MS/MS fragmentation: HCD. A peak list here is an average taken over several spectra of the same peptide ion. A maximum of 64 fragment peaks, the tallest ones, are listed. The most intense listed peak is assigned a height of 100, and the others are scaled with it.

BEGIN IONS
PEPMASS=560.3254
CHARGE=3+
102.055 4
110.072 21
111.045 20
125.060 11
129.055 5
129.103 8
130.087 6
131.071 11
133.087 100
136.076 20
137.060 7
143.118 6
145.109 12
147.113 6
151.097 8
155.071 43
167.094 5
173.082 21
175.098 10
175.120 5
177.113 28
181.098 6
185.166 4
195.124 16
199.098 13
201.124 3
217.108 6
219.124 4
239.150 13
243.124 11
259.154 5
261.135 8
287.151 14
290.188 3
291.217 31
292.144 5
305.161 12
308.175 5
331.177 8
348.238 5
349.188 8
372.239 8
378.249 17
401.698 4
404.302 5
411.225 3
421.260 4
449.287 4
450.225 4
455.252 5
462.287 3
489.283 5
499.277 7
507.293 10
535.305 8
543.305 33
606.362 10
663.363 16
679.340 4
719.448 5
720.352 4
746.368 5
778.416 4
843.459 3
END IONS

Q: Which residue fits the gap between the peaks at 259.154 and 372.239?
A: Gap: 113.085 | Match: leucine or isoleucine (L/I) | Residue mass: 113.084

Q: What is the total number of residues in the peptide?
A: Its length is 12 residues.

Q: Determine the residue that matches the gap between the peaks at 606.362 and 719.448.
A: The gap comes to 113.086. The residue that fits is leucine or isoleucine (L/I), residue mass 113.084.

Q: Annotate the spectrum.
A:
| m/z | ion |
|---|---|
| 291.217 | y1 |
| 136.076 | immonium Y |
| 378.249 | y2 |
| 663.363 | b4 |
| 145.109 | tag ion |
| 507.293 | y3 |
| 606.362 | y4 |
| 535.305 | b3 |
| 372.239 | b2 |
| 259.154 | b1 |
| 489.283 | y3-H2O |
| 719.448 | y5 |
| 102.055 | immonium E |
| 843.459 | b6-H2O |

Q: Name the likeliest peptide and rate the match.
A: [iTRAQ4plex]-NIYQPTVIVESK[iTRAQ4plex] (0.99)

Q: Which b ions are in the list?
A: b1, b2, b3 and b4.

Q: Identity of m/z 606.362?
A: m/z 606.362 is identified as y4, representing the last 4 residues (VESK), charge 1+.

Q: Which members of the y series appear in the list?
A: y1, y2, y3, y4 and y5.